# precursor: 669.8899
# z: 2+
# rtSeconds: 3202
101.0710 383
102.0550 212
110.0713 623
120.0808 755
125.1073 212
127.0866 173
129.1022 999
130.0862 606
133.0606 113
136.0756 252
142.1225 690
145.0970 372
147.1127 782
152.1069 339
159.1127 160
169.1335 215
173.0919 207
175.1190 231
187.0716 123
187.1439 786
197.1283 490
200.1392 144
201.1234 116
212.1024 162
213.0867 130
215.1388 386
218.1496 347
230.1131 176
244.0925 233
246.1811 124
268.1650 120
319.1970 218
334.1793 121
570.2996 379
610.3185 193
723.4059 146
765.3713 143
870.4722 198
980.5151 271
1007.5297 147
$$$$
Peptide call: [Carbamidomethyl]-RLQDPLAELVK
Confidence in the match: possible
Other possibilities: RLQD[Carbamidomethyl]PLAELVK, unlikely
Measured neutral mass: 1337.765 Da
Identified fragments (top candidate):
* 101.0710 = Imm-Q
* 102.0550 = Imm-E
* 129.1022 = y1-H2O
* 130.0862 = y1-NH3
* 147.1127 = y1
* 246.1811 = y2
* 334.1793 = b5++
* 570.2996 = b4
* 980.5151 = b8

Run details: The sample comes from Escherichia coli. The peptides result from digestion with trypsin. Instrument: Q Exactive, HCD.